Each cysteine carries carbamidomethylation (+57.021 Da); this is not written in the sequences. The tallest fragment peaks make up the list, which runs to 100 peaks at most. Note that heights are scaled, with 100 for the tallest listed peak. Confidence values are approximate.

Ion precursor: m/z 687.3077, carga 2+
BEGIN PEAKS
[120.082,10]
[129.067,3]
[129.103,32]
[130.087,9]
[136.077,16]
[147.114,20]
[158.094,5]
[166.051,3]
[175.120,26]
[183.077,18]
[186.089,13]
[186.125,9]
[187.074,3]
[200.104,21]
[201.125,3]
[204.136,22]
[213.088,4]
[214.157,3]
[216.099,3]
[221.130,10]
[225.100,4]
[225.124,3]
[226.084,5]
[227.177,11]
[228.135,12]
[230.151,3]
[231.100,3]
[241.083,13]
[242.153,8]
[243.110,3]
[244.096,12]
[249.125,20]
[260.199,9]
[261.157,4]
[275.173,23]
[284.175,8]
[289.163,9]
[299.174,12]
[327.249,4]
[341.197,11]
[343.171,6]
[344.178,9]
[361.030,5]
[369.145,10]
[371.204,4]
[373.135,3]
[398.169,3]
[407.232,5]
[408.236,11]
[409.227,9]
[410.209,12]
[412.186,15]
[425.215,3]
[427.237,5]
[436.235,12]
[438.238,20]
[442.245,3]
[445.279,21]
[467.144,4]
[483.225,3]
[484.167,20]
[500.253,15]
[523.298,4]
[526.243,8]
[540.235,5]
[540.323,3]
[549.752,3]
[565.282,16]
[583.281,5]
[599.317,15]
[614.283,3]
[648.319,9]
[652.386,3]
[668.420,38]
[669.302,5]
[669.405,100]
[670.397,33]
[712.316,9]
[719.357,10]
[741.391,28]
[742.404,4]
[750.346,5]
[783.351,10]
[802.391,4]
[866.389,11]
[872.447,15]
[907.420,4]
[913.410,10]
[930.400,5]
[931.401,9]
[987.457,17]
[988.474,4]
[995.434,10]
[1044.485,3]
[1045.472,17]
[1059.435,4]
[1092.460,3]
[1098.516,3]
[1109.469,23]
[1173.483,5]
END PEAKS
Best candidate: EEQDMAAVESHK, 99%
Mods: none; Elemental formula: C55H88N16O23S; Calculated monoisotopic mass: 1372.5929 Da; Precursor mass error: +5.8 ppm; Share of listed intensity explained: 19%; Bonds covered: 7 of 11; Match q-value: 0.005; Stretches of unproven order: E1-Q3, D4-M5
Annotated peaks: y1-H2O (129.103); y1-NH3 (130.087); y1 (147.114); a2 (231.100); b2-H2O (241.083); y2 (284.175); b3-H2O (369.145); y3 (371.204); y4-NH3 (483.225); b4-H2O (484.167); y4 (500.253); y10-NH3++ (549.752); y5 (599.317); y7 (741.391); y9 (987.457)

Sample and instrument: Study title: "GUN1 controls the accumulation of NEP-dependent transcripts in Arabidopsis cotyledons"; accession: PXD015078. Species of origin: Arabidopsis thaliana. Sample details: strain: Col-0; genotype: wild type; material: seedlings (cotyledons); treatment: lincomycin; time: 6 days after sowing; extract: soluble protein fraction. Cleaved with trypsin. MS/MS acquired on Q Exactive.